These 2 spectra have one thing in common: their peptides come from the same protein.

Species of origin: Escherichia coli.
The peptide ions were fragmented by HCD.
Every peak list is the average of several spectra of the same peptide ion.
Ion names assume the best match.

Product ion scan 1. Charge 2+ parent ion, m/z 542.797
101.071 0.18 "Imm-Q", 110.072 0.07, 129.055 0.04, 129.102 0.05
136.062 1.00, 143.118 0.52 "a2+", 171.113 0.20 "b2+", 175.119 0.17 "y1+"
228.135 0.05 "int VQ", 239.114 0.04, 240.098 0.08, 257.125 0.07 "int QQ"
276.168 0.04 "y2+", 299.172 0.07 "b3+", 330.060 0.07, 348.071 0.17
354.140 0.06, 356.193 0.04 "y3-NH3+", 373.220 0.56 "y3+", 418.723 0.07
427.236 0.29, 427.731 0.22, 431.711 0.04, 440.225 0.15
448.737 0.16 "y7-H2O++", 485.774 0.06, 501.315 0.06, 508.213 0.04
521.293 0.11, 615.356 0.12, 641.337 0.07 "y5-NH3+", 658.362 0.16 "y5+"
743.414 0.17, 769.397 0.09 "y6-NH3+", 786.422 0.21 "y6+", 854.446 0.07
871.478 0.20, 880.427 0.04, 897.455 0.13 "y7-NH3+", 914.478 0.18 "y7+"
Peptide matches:
#1 AVQQNK[Carbamyl]PTR	confident, 98%

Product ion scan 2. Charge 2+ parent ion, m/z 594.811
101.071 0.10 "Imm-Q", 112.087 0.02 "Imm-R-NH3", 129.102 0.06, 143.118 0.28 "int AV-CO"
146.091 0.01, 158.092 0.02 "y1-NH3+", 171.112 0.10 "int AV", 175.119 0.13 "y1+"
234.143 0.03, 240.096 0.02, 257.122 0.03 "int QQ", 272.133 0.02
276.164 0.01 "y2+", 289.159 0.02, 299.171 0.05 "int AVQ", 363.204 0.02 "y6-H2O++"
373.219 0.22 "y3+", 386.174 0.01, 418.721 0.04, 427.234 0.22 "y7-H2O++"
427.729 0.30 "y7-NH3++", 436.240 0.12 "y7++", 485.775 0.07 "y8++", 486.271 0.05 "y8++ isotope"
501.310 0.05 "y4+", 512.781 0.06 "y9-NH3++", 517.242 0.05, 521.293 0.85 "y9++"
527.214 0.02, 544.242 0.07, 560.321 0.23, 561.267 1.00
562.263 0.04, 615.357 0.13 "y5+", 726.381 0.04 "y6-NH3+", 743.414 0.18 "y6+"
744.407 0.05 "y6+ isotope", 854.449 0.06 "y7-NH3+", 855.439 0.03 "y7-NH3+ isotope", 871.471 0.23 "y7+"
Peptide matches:
#1 M[Oxidation]AVQQNKPTR	confident, 99%

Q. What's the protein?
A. Large ribosomal subunit protein bL32 (rpmF, P0A7N4).

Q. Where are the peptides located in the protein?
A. MAVQQNKPTR (1-10), AVQQNKPTR (2-10).

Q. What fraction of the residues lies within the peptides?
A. 18%, that is 10 of 57 residues.